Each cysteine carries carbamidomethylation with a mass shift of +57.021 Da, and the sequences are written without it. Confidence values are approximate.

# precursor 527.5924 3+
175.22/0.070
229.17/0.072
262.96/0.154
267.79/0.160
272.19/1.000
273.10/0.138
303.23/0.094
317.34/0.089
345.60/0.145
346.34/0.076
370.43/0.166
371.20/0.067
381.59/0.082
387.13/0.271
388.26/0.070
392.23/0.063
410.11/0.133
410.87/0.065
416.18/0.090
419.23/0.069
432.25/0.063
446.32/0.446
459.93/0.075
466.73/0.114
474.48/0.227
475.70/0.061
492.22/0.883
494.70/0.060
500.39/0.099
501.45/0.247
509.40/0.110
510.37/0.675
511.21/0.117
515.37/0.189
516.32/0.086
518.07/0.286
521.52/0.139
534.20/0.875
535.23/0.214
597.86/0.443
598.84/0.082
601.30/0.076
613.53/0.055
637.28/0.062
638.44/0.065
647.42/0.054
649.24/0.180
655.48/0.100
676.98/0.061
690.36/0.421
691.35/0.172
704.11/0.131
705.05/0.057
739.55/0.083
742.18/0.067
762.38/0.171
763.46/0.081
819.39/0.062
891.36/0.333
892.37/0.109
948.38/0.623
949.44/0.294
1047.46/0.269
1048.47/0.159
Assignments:
| m/z | ion |
|---|---|
| 175.22 | y1 |
| 272.19 | y2 |
| 387.13 | y3 |
| 534.20 | y4 |
| 267.79 | y4++ |
| 317.34 | y5++ |
| 690.36 | y6 |
| 345.60 | y6++ |
| 819.39 | y7 |
| 410.11 | y7++ |
| 466.73 | y8++ |
| 676.98 | y11++ |
| 229.17 | b2 |
| 392.23 | b3 |
| 649.24 | b5 |
| 762.38 | b6 |
| 381.59 | b6++ |
| 891.36 | b7 |
| 446.32 | b7++ |
| 948.38 | b8 |
| 1047.46 | b9 |
| 597.86 | b10++ |
| 655.48 | b11++ |
| 704.11 | b12++ |
| 515.37 | b9-H2O++ |
| 388.26 | y3 isotope |
| 535.23 | y4 isotope |
| 691.35 | y6 isotope |
| 763.46 | b6 isotope |
| 892.37 | b7 isotope |
| 949.44 | b8 isotope |
| 1048.47 | b9 isotope |
ID: VEYEQLEGVFDPR
Certainty: near certain
Competing matches: none in contention
Modified residues: none; Monoisotopic mass: 1579.7518 Da; Precursor mass error: +2.2 ppm; Bonds covered: 10 of 12; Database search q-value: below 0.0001; Observed mass: 1579.755 Da

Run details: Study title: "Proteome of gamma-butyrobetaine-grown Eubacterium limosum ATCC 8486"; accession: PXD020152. The sample material stems from Eubacterium limosum. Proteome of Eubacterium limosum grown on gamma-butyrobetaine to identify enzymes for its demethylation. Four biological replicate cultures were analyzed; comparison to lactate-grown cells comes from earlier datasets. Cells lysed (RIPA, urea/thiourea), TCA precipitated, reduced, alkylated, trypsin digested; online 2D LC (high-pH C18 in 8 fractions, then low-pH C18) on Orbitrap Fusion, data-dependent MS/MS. Sample conditions: strain: ATCC 8486; genome: CP019962.1; material: cells; treatment: gamma-butyrobetaine as growth substrate; dose: 50 mM; medium: defined anaerobic low salt medium. Digestion of the proteins employed trypsin. Data were collected on Orbitrap Fusion. Fragment masses are of low resolution, good to about 0.5 m/z.